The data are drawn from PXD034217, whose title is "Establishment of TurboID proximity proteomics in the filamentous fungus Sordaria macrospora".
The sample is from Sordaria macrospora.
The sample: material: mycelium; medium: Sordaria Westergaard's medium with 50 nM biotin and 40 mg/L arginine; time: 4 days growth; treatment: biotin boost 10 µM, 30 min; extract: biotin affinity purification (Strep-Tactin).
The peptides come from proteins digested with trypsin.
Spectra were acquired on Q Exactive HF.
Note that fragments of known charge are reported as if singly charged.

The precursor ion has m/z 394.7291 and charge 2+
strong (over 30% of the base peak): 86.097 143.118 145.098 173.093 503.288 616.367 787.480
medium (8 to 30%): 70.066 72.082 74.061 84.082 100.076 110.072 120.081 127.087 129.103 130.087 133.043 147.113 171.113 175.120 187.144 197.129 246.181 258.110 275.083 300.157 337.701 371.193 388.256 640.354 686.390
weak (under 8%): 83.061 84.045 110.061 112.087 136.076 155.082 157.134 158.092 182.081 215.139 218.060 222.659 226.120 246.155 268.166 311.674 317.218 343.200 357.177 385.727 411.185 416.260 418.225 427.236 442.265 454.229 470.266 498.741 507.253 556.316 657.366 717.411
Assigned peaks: y1 147.11; y2 246.18; y3 317.22; y4 388.26; y5 503.29; y6 616.37; y7 717.41; b2 173.09; y1-H2O 129.10; y1-NH3 130.09; b2-H2O 155.08; b3-H2O 268.17; b5-H2O 454.23; a2 145.10; p-H2O^2 385.73; internal AV-CO 143.12; internal AV 171.11; internal TL-CO 187.14; internal TL-H2O 197.13; internal TL 215.14; internal DAA 258.11; internal LDA 300.16; internal DAAV 357.18; internal LDAA 371.19; imm V 72.08; imm T 74.06; imm K-NH3 84.08; imm L/I 86.10
Best match: ATLDAAVK
Match confidence: 99%
Modifications: none | Calculated mass: 787.4440 Da | Error: -0.4 ppm | Intensity explained: 63% | Source protein: Phosphoglycerate kinase (SMACR_03048, A0A8S8ZW14) | Location: 354-361 | Residues whose order the peaks leave open: none